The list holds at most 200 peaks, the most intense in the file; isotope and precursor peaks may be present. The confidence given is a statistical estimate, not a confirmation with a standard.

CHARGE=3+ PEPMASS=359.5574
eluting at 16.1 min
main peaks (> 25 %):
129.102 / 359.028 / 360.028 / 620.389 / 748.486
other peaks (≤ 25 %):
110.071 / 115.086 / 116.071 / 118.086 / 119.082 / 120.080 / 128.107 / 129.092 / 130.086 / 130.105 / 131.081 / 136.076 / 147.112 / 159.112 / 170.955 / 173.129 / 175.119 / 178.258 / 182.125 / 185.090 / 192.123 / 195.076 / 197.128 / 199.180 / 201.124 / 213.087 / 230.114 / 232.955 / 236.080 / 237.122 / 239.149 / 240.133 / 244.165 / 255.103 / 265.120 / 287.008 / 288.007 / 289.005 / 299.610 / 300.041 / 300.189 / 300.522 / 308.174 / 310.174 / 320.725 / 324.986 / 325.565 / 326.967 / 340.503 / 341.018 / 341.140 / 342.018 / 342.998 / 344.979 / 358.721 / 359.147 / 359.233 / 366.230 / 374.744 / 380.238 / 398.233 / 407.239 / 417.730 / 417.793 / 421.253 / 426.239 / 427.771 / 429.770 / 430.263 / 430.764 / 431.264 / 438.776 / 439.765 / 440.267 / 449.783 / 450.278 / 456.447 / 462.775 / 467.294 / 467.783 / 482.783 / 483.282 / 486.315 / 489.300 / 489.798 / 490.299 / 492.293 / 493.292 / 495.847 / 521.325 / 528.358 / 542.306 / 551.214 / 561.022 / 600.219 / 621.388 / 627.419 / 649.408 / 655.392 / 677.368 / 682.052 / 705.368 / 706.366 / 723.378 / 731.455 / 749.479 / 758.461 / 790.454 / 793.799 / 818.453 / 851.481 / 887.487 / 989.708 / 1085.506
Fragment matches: 118.086 is y1 +V, 421.253 is y3 +RF, 492.293 is y4 +A, 620.389 is y5 +K, 748.486 is y6 +K, 374.744 is y6++, 438.776 is y7++ +Q, 489.300 is y8++ +T, 201.124 is b2 +VT, 731.455 is y6-NH3, 366.230 is y6-NH3++, 430.263 is y7-NH3++, 173.129 is a2, 120.080 is F immonium, 430.764 is y7-NH3++ M+1, 431.264 is y7-NH3++ M+2, 489.798 is y8++ M+1, 490.299 is y8++ M+2, 493.292 is y4 M+1, 621.388 is y5 M+1
Possible sequences:
- VTQKKARFV [99%]
Calculated mass: 1075.6502 Da | Precursor error: +0.1 ppm | Backbone bonds with an ion: 7 of 8 | Order not shown by the fragments: R7-F8

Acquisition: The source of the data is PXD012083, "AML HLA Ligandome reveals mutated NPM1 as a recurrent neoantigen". Sample species: Homo sapiens. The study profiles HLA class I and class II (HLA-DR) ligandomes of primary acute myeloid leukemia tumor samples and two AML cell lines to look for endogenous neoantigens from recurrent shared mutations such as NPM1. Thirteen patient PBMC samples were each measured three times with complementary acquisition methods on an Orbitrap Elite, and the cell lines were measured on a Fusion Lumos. Sample conditions: clinical group: acute myeloid leukemia; extract: HLA-bound peptides (immunoprecipitation). Protease: none. The peptide ions were fragmented by HCD.